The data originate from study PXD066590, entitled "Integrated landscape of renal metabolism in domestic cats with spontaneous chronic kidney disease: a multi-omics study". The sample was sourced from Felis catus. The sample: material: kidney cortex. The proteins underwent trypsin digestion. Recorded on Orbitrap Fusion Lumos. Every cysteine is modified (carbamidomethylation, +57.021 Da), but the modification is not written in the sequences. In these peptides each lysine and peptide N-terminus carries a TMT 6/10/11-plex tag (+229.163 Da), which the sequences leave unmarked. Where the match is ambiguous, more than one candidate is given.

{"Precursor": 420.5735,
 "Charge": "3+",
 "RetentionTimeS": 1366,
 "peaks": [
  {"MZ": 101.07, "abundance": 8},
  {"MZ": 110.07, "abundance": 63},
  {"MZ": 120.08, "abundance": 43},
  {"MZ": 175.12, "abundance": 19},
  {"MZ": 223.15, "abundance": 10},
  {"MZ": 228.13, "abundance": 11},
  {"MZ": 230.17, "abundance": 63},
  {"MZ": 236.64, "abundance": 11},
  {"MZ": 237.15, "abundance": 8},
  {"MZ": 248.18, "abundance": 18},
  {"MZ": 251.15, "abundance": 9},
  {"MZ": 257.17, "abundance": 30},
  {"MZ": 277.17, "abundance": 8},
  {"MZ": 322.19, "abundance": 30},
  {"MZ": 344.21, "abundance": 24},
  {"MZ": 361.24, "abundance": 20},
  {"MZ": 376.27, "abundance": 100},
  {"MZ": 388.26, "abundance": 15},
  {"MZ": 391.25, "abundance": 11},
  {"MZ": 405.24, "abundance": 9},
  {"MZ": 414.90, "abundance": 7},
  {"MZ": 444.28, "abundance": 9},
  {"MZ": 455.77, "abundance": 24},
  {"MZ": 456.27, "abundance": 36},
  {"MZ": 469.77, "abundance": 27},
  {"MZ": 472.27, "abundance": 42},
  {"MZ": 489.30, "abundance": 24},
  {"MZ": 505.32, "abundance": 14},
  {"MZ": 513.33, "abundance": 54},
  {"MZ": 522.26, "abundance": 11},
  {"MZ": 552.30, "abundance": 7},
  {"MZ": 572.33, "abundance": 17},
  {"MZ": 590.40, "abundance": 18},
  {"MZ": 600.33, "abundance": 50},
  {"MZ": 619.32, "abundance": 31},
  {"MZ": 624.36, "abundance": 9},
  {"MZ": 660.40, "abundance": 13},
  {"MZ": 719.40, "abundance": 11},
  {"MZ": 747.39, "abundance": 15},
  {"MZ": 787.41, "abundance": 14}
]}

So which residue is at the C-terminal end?
R = arginine.

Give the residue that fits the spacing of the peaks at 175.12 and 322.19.
Observed difference: 147.07. Matching residue: phenylalanine (F). Residue mass: 147.07.

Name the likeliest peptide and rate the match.
SRPAPAEFR (confidence 99%)

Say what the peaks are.
230.17 is cleaved tag, 120.08 is immonium F, 456.27 is b2-NH3, 619.32 is y5, 322.19 is y2, 469.77 is b7 2+, 175.12 is y1, 787.41 is y7, 522.26 is y4, 624.36 is b4-NH3, 405.24 is b6 2+, 237.15 is b2 2+, 277.17 is b3-NH3 2+

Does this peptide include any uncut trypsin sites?
Count: 0.

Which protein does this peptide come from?
Sulfurtransferase (A0ABI7XSB2), residues 453 to 461; number of other genes with the same peptide: 3.

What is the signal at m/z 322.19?
The ion y2 gives the peak at m/z 322.19; it corresponds to the last 2 residues (FR), charge 1+.